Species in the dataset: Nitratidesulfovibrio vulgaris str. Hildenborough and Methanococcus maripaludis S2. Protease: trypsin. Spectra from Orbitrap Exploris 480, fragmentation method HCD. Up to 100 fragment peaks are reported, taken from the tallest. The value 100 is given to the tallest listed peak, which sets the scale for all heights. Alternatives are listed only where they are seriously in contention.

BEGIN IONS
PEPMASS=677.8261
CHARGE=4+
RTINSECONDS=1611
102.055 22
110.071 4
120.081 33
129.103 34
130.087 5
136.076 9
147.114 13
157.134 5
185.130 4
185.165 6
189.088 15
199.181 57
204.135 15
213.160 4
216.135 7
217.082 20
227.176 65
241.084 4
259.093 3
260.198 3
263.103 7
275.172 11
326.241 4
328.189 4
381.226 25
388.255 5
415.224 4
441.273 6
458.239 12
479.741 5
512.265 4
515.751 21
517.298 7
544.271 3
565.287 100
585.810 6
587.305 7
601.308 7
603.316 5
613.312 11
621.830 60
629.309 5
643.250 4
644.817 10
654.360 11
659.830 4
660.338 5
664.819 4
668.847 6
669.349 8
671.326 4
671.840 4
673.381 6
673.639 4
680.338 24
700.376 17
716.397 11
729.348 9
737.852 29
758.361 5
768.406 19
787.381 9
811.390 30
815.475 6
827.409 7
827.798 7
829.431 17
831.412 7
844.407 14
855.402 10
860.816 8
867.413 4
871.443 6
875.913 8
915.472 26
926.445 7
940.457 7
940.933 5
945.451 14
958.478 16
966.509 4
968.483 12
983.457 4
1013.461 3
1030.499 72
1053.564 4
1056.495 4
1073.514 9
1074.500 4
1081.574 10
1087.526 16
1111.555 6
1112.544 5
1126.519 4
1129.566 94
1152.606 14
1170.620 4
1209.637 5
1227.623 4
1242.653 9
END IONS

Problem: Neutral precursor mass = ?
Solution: The value is 2707.275 Da, the product of (m/z − 1.00728) and 4.

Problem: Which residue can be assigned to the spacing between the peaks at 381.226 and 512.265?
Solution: A residue mass of 131.040, that of methionine (M), matches the observed gap of 131.039.

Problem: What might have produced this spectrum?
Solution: SEIKELEEEFDASKQTGSSTMPHK
Probability correct: 99%
Lower-ranked matches: none close

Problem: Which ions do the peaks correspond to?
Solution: imm E at 102.06, imm H at 110.07, imm F at 120.08, y1-18 at 129.10, y1-17 at 130.09, y1 at 147.11, a2 at 189.09, b2 at 217.08, y3 at 381.23, b7^2+ at 415.22, b8^2+ at 479.74, y4 at 512.27, b9^2+ at 544.27, b5 at 587.31, y11^2+ at 601.31, y5 at 613.31, y12^2+ at 644.82, y13-18^2+ at 671.33, y13^2+ at 680.34, b6 at 700.38, y14-17^2+ at 729.35, y14^2+ at 737.85, y7 at 787.38, y15^2+ at 811.39, b7 at 829.43, y22^3+ at 831.41, y8 at 844.41, y16^2+ at 875.91, b8-18 at 940.46, y9 at 945.45, b8 at 958.48, y10-17 at 1056.50, y10 at 1073.51, b9 at 1087.53
Apparently also in the isolation window: ILVDFNHELAGK (2+, m/z 678.37): y2 at 204.14, b2 at 227.18, y3 at 275.17, y4 at 388.26, b4 at 441.27, y5 at 517.30, y6 at 654.36, y7 at 768.41, y8 at 915.47, b8 at 968.48, y9 at 1030.50, b9 at 1081.57, y10 at 1129.57, b10 at 1152.61, b11 at 1209.64, y11 at 1242.65